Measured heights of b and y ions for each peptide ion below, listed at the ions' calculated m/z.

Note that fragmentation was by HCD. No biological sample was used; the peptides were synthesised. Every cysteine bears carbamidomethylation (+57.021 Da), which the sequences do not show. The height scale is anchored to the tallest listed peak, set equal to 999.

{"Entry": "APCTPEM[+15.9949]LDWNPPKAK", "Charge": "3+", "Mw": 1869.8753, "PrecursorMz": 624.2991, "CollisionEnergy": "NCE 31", "peaks": {"147.113": [110, "y1"], "169.097": [140, "b2"], "218.150": [70, "y2"], "270.679": [170, "y5²⁺"], "327.700": [20, "y6²⁺"], "329.128": [100, "b3"], "346.245": [20, "y3"], "420.740": [40, "y7²⁺"], "430.175": [160, "b4"], "443.298": [170, "y4"], "527.228": [10, "b5"], "540.350": [999, "y5"], "608.313": [20, "y10²⁺"], "654.393": [280, "y6"], "656.271": [170, "b6"], "672.834": [20, "y11²⁺"], "721.361": [280, "y12²⁺"], "771.885": [130, "y13²⁺"], "803.306": [130, "b7"], "840.473": [150, "y7"], "851.900": [80, "y14²⁺"], "916.390": [20, "b8"], "955.500": [120, "y8"], "1031.417": [200, "b9"], "1068.584": [40, "y9"], "1331.539": [10, "b11"]}}

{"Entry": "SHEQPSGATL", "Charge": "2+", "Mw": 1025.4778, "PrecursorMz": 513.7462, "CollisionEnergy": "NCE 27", "peaks": {"132.102": [340, "y1"], "225.098": [150, "b2"], "233.150": [689, "y2"], "354.141": [80, "b3"], "362.156": [80, "b7²⁺"], "397.675": [230, "b8²⁺"], "448.199": [360, "b9²⁺"], "482.199": [440, "b4"], "545.293": [180, "y6"], "579.252": [20, "b5"], "666.284": [130, "b6"], "723.306": [200, "b7"], "794.343": [999, "b8"], "895.390": [400, "b9"]}}

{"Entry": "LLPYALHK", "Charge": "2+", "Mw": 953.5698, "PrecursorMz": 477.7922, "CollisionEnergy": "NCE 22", "peaks": {"227.175": [200, "b2"], "364.708": [999, "y6²⁺"], "421.250": [20, "y7²⁺"], "468.293": [20, "y4"], "631.356": [20, "y5"], "728.409": [500, "y6"]}}

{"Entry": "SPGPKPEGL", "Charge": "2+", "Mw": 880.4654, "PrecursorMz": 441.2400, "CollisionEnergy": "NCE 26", "peaks": {"132.102": [320, "y1"], "185.092": [330, "b2"], "189.123": [380, "y2"], "242.114": [160, "b3"], "318.166": [10, "y3"], "320.687": [50, "y6²⁺"], "347.182": [20, "b7²⁺"], "349.198": [110, "y7²⁺"], "375.693": [80, "b8²⁺"], "397.724": [999, "y8²⁺"], "415.219": [190, "y4"], "467.261": [40, "b5"], "543.314": [50, "y5"], "640.366": [280, "y6"], "693.357": [360, "b7"], "697.388": [809, "y7"], "750.378": [450, "b8"], "794.441": [60, "y8"]}}

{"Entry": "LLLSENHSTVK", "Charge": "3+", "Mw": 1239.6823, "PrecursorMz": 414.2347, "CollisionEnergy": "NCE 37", "peaks": {"147.113": [999, "y1"], "227.175": [599, "b2"], "246.181": [250, "y2"], "286.164": [60, "y5²⁺"], "343.185": [140, "y6²⁺"], "347.229": [190, "y3"], "407.706": [70, "y7²⁺"], "434.261": [669, "y4"], "451.222": [480, "y8²⁺"], "507.764": [70, "y9²⁺"], "571.320": [430, "y5"], "685.363": [460, "y6"], "814.405": [250, "y7"], "901.437": [759, "y8"], "1014.521": [50, "y9"]}}

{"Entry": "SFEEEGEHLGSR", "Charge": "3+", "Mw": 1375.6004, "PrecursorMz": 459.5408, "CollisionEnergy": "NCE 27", "peaks": {"175.119": [30, "y1"], "235.108": [270, "b2"], "262.151": [20, "y2"], "285.161": [90, "y5²⁺"], "319.172": [220, "y3"], "349.683": [10, "y6²⁺"], "364.150": [30, "b3"], "378.193": [160, "y7²⁺"], "432.257": [160, "y4"], "442.715": [210, "y8²⁺"], "507.236": [340, "y9²⁺"], "569.315": [150, "y5"], "571.757": [999, "y10²⁺"], "645.291": [80, "y11²⁺"], "698.358": [20, "y6"], "755.379": [110, "y7"], "884.422": [70, "y8"], "1013.465": [10, "y9"]}}

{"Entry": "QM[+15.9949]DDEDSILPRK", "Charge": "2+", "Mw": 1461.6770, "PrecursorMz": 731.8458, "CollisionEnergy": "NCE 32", "peaks": {"147.113": [40, "y1"], "276.101": [90, "b2"], "303.214": [80, "y2"], "391.128": [20, "b3"], "400.267": [999, "y3"], "479.272": [40, "y8²⁺"], "506.155": [20, "b4"], "513.351": [619, "y4"], "536.785": [60, "y9²⁺"], "594.299": [30, "y10²⁺"], "626.435": [130, "y5"], "658.793": [300, "b11²⁺"], "667.816": [50, "y11²⁺"], "713.467": [539, "y6"], "828.494": [360, "y7"], "957.536": [260, "y8"], "1072.563": [170, "y9"], "1187.590": [360, "y10"]}}

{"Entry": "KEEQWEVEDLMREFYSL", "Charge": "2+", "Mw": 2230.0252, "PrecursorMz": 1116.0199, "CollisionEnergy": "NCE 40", "peaks": {"132.102": [76, "y1"], "219.134": [182, "y2"], "258.145": [378, "b2"], "382.197": [30, "y3"], "387.187": [333, "b3"], "515.246": [151, "b4"], "701.325": [151, "b5"], "787.369": [30, "b12²⁺"], "814.409": [227, "y6"], "830.368": [106, "b6"], "929.436": [45, "b7"], "945.450": [454, "y7"], "1058.534": [999, "y8"], "1173.561": [378, "y9"], "1302.604": [333, "y10"], "1401.672": [303, "y11"], "1417.630": [45, "b11"], "1530.714": [76, "y12"]}}